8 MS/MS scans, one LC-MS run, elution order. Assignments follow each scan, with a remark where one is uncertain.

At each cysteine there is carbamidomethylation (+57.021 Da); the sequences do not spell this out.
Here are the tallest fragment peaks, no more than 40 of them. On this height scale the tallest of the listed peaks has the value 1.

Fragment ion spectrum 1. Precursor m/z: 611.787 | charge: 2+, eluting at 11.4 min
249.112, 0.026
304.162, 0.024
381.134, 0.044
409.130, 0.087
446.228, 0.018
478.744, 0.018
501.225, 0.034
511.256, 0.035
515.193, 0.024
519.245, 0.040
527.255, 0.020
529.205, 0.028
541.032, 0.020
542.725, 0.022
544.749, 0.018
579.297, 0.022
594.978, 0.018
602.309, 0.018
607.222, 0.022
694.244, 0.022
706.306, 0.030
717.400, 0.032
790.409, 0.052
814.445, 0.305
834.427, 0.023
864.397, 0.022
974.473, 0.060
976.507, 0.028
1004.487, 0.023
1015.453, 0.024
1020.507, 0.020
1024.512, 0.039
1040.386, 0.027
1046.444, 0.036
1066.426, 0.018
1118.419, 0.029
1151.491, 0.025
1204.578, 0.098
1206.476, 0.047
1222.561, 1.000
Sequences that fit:
#1 (-17.03)-QHCPTVNVER, 99%
Fragment matches:
- y2+, 304.162
- a3+, 381.134
- b3+, 409.130
- b5+, 607.222
- b6+, 706.306
- y6+, 717.400
- y7+, 814.445
- y8+, 974.473
- precursor+, 1222.561

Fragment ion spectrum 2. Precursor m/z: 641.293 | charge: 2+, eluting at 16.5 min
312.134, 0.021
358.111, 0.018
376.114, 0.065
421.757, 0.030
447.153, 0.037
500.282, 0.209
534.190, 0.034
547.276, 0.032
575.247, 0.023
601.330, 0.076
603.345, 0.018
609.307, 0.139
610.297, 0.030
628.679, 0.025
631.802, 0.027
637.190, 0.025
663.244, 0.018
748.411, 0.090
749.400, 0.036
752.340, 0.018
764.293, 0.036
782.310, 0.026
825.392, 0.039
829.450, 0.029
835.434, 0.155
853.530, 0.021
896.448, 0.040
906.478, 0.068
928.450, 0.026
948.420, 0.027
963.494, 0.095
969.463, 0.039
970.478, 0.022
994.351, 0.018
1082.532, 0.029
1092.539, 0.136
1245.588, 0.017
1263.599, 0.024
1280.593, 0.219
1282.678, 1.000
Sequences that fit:
#1 (+42.01)-M(+15.99)EGASFTPQQK, 99%
Fragment matches:
- b3-H2O+, 358.111
- b3+, 376.114
- b4+, 447.153
- y4+, 500.282
- b5+, 534.190
- y5+, 601.330
- b6-H2O+, 663.244
- y6+, 748.411
- b7-H2O+, 764.293
- b7+, 782.310
- y7+, 835.434
- y8+, 906.478
- y9+, 963.494
- y10+, 1092.539

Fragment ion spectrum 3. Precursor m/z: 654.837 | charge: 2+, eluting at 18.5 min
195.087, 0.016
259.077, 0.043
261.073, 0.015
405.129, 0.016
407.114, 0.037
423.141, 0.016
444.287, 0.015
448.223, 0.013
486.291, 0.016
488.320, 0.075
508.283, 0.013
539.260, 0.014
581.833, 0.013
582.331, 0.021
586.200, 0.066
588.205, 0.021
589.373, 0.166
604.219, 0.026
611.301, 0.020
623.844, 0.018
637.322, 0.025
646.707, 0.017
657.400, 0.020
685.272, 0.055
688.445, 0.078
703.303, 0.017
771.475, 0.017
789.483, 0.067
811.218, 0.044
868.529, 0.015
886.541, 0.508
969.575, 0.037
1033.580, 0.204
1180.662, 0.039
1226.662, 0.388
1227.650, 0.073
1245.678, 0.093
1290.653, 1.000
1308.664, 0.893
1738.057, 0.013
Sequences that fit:
#1 QM(+15.99)M(+15.99)PTVTTVIR, 99%
Fragment matches:
- b2-NH3+, 259.077
- b3-H2O+, 405.129
- b3+, 423.141
- y4+, 488.320
- y9-H2O++, 508.283
- y5+, 589.373
- b5-NH3+, 604.219
- y6+, 688.445
- y7-H2O+, 771.475
- y7+, 789.483
- y8-H2O+, 868.529
- y8+, 886.541
- y9-CH4SO+, 969.575
- y9+, 1033.580

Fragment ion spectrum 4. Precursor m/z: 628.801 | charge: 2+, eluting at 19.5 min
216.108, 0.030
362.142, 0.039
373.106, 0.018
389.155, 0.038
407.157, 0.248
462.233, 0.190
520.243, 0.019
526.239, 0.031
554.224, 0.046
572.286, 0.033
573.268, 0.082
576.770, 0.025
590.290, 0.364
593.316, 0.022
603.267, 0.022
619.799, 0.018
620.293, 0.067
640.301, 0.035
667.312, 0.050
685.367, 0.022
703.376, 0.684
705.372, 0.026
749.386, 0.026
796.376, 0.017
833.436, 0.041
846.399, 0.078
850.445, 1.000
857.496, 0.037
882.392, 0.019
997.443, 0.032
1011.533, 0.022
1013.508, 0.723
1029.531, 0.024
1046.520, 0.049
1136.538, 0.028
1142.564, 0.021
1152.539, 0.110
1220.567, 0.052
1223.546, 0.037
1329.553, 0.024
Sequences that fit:
#1 NEYFLQSEAR, 99%
Fragment matches:
- b3+, 407.157
- y4+, 462.233
- b4+, 554.224
- y5-H2O+, 572.286
- y5-NH3+, 573.268
- y5+, 590.290
- precursor-H2O++, 619.799
- precursor-NH3++, 620.293
- b5+, 667.312
- y6-H2O+, 685.367
- y6+, 703.376
- y7+, 850.445
- b7+, 882.392
- y8+, 1013.508
- y9+, 1142.564

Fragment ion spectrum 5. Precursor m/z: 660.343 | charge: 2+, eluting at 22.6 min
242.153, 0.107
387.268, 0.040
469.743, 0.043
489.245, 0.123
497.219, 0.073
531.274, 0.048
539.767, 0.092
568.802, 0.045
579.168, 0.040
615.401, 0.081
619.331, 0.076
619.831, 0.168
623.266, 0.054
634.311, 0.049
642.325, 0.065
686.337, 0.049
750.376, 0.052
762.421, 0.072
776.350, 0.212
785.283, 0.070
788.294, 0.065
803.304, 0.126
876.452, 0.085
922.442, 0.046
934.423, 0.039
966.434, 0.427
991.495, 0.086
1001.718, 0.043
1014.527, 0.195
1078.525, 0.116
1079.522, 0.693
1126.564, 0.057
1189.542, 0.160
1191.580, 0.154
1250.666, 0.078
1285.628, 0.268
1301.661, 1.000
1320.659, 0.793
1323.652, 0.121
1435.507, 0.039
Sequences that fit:
#1 QLSDNM(+15.99)DLVLR, 90%
Fragment matches:
- b2+, 242.153
- y3+, 387.268
- y9++, 539.767
- y6+, 762.421
- y7+, 876.452
- y8+, 991.495
- y9-CH4SO+, 1014.527
- y9+, 1078.525

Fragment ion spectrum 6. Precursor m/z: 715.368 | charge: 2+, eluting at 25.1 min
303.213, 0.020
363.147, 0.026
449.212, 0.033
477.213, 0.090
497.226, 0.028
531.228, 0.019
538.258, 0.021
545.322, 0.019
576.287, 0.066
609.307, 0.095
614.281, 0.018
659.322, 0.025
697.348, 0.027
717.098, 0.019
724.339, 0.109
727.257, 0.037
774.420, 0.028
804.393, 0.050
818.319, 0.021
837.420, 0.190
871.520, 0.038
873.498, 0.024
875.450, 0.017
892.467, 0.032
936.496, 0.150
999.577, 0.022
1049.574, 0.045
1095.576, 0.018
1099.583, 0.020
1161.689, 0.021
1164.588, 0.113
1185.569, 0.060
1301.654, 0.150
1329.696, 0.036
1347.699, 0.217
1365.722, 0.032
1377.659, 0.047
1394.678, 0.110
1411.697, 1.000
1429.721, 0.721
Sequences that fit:
#1 QHDIVLDAM(+15.99)FPK, 99%
Fragment matches:
- b3-H2O+, 363.147
- b4-NH3+, 477.213
- b5-NH3+, 576.287
- y5+, 609.307
- y6+, 724.339
- b7-NH3+, 804.393
- y7+, 837.420
- b8+, 892.467
- y8+, 936.496
- y9+, 1049.574
- y10+, 1164.588
- y11+, 1301.654
- precursor+, 1429.721

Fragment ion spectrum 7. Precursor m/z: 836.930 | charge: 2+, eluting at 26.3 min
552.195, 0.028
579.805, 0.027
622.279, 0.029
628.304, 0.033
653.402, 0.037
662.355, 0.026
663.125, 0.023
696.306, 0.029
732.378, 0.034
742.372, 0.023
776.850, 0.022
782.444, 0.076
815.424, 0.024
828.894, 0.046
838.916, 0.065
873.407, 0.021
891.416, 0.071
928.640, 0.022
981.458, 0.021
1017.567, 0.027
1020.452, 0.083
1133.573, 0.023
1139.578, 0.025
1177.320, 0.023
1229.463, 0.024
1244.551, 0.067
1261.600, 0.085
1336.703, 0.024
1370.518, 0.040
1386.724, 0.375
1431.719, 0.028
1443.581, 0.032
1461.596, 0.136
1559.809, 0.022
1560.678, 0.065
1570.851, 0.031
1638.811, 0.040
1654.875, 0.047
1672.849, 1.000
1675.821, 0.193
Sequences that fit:
#1 IQAVQLEYTESYTK, 90%
Fragment matches:
- b6+, 653.402
- b7+, 782.444
- y7-H2O+, 873.407
- y7+, 891.416
- y8+, 1020.452
- y10+, 1261.600
- y12+, 1431.719
- precursor+, 1672.849

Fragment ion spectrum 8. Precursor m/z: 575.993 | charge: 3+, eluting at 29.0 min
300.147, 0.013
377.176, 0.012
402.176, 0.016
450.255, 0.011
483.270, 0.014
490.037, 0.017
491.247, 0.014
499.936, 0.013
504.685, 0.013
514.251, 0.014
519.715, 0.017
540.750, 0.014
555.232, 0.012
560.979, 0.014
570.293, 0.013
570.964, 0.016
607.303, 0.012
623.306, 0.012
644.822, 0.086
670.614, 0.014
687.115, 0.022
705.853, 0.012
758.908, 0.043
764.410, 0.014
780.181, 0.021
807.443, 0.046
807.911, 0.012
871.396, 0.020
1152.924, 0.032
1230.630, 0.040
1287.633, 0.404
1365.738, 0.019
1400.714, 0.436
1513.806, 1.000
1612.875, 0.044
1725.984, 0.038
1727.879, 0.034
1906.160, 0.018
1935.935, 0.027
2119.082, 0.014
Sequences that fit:
#1 LVLIGQGLDRDELER, 70%
Fragment matches:
- y10-NH3++, 607.303
- y10+, 1230.630
- y11+, 1287.633
- y12+, 1400.714
- y13+, 1513.806
- y14+, 1612.875

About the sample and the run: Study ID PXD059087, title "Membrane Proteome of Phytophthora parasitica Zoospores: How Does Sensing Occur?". The sample was taken from Phytophthora nicotianae. Sample details: material: zoospore flagella membrane fraction; time: zoospore stage; medium: V8 liquid medium, then 2% water agar for 7 days, zoospores released in water; extract: membrane-enriched (Mem-PER), SDS-PAGE gel band in-gel tryptic digest. Peptides were generated by digestion with trypsin. Instrument: timsTOF Pro.